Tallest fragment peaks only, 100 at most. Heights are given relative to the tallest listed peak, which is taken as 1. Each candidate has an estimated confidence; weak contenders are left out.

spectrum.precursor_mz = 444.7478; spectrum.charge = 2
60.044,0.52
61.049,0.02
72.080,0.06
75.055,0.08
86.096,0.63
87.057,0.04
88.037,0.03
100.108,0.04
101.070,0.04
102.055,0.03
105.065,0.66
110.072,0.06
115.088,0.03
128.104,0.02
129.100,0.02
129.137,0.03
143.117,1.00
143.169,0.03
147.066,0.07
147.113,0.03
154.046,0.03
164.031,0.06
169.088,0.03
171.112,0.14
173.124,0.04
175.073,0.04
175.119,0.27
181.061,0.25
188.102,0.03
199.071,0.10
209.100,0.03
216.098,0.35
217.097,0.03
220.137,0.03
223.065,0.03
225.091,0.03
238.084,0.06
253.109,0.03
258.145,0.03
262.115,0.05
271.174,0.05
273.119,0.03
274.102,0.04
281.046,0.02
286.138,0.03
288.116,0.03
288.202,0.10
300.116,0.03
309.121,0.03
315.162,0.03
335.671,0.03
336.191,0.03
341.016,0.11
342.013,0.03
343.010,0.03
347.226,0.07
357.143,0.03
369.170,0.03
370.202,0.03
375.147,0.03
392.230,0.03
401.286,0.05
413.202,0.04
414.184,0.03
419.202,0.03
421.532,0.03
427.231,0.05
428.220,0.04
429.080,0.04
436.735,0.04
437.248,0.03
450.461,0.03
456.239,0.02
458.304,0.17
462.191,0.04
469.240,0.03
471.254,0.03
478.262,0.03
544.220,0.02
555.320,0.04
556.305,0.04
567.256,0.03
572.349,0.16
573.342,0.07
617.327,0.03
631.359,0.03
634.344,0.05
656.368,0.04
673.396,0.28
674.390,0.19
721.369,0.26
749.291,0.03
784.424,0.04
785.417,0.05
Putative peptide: SQTNGIIR [99%]
Mods: none; Molecular formula: C36H65N13O13; Monoisotopic mass: 887.4825 Da; Intensity explained: 37%; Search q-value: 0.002; Observed mass: 887.481 Da
Annotated peaks:
y1+ 175.12
y2+ 288.20
y3+ 401.29
y4+ 458.30
y5+ 572.35
y6+ 673.40
b2+ 216.10
y2-NH3+ 271.17
y5-NH3+ 555.32
y6-NH3+ 656.37
y7-NH3+ 784.42
y7-H2O++ 392.23
b2-NH3+ 199.07
b3-NH3+ 300.12
a1+ 60.04
a2+ 188.10
int(TNG) 273.12
imm(L/I) 86.10
imm(Q) 101.07

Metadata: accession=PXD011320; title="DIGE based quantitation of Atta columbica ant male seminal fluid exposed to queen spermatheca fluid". The proteins underwent trypsin digestion. Instrument = 6550 iFunnel Q-TOF LC/MS.